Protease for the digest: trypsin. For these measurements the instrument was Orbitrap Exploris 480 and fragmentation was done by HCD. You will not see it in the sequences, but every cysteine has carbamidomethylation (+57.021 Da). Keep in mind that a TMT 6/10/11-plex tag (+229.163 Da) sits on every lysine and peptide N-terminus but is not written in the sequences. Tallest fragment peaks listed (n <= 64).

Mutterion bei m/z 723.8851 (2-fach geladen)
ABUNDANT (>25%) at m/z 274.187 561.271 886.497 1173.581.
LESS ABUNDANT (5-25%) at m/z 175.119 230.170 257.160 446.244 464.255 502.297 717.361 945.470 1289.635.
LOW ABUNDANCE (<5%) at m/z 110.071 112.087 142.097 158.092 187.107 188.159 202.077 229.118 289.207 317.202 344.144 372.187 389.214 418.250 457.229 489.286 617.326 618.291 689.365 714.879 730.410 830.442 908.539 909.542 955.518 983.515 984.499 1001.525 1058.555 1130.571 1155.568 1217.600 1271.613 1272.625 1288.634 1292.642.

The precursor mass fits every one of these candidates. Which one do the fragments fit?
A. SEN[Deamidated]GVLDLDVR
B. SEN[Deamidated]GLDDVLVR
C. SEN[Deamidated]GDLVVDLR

SEN[Deamidated]GVLDLDVR (A).

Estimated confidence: near certain
Fragment assignments:
m/z 274.19: y2
m/z 561.27: b3
m/z 1173.58: b9
m/z 886.50: y8
m/z 945.47: b7
m/z 175.12: y1
m/z 502.30: y4
m/z 230.17: cleaved tag
m/z 717.36: b5
m/z 446.24: b2
m/z 257.16: y2-NH3
m/z 1001.53: y9
m/z 830.44: b6
m/z 317.20: b1
m/z 618.29: b4
m/z 418.25: a2
m/z 689.37: a5
m/z 1058.56: b8
m/z 714.88: prec-H2O++
m/z 158.09: y1-NH3
m/z 229.12: int LD
m/z 983.52: y9-H2O
m/z 289.21: a1
m/z 1155.57: b9-H2O
m/z 1130.57: y10
m/z 372.19: y3-NH3
m/z 344.14: int DLD
m/z 389.21: y3
m/z 984.50: y9-NH3
m/z 730.41: y6
m/z 112.09: Imm-R-NH3
m/z 457.23: int LDLD
m/z 617.33: y5